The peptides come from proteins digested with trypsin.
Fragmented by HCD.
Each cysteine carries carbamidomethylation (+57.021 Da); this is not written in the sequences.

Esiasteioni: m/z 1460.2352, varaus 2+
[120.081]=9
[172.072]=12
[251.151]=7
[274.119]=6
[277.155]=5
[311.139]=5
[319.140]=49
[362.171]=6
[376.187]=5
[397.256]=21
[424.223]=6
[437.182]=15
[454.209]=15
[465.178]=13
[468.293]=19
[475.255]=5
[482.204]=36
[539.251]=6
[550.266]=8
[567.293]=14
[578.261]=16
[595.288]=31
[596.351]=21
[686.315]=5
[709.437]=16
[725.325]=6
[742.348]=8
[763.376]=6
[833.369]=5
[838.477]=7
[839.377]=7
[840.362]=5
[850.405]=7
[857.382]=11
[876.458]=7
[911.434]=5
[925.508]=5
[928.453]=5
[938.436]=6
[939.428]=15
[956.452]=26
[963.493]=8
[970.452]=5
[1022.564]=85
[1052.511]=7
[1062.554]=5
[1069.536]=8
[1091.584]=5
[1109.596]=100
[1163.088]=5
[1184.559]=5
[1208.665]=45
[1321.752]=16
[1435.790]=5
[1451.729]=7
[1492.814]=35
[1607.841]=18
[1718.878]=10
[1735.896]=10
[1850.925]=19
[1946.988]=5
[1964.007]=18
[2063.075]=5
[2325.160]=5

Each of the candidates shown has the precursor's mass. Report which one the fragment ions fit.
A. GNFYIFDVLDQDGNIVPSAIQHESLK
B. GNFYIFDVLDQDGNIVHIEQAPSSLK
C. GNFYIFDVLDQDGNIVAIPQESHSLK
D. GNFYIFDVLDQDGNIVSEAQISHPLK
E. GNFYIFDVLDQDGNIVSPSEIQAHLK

E fits best. For the b and y ions, the match counts are 22 for A, 21 for B, 21 for C, 22 for D and 27 for E.

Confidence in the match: almost certain
Fragment ions: 1109.596: y10, 1022.564: y9, 319.140: b3, 1208.665: y11, 482.204: b4, 1492.814: y14, 595.288: b5, 956.452: b8, 397.256: y3, 596.351: y5, 1850.925: y17, 468.293: y4, 1964.007: y18, 1607.841: y15, 578.261: b5-NH3, 1321.752: y12, 709.437: y6, 454.209: a4, 939.428: b8-NH3, 567.293: a5, 465.178: b4-NH3, 172.072: b2, 857.382: b7, 1718.878: y16-NH3, 1735.896: y16, 120.081: imm F, 1069.536: b9, 838.477: y7, 251.151: internal-HL, 1052.511: b9-NH3, 1451.729: prec-NH3++, 839.377: b7-H2O, 424.223: internal-FYI, 362.171: internal-FDV, 725.325: b6-NH3, 539.251: internal-YIFD, 938.436: b8-H2O, 1435.790: y13, 1184.559: b10, 925.508: y8, 311.139: internal-FY, 1091.584: y10-H2O, 1163.088: y21++, 840.362: b7-NH3, 2063.075: y19, 376.187: internal-IFD, 277.155: internal-YI, 1946.988: y18-NH3, 2325.160: y21, 928.453: a8, 475.255: internal-IFDV